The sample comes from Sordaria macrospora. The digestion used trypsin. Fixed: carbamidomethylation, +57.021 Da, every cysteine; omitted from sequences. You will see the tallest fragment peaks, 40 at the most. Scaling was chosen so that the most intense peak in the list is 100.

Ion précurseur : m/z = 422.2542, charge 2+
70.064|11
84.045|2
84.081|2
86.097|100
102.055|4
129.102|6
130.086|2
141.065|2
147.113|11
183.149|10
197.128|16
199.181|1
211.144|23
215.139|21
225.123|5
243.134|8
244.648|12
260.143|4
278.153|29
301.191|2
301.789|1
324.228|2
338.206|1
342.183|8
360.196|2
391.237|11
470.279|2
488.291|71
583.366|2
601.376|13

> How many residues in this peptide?
Number of residues: 7.

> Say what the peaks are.
147.113 y1, 278.153 y2, 391.237 y3, 488.291 y4, 244.648 y4²⁺, 601.376 y5, 301.191 y5²⁺, 243.134 b2, 129.102 y1-H2O, 130.086 y1-NH3, 260.143 y2-H2O, 470.279 y4-H2O, 225.123 b2-H2O, 338.206 b3-H2O, 102.055 a1, 215.139 a2, 183.149 int. LP-CO, 211.144 int. LP, 324.228 int. LLP, 342.183 int. PLM, 70.064 P immonium, 84.045 E-H2O immonium, 84.081 K-NH3 immonium, 86.097 L/I immonium

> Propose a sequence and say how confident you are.
1. ELLPLMK (0.99)